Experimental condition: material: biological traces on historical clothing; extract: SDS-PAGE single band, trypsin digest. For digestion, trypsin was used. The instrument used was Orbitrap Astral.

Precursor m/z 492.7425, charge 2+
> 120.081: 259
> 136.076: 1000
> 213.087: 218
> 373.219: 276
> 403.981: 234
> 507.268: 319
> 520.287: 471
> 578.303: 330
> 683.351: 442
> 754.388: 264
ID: ETAYFTPR - 0.99
Mods: none
Theoretical neutral mass: 983.4712 Da
Precursor mass error: -0.8 ppm
Matched intensity: 77%
Cleavages seen: 4 of 7
Order not fixed by the main ion series: E1-T2, T6-R8
Peak assignments: Imm-Y = 136.076 | y4 = 520.287 | y5 = 683.351 | y3 = 373.219 | y6 = 754.388 | Imm-F = 120.081 | b2-18 = 213.087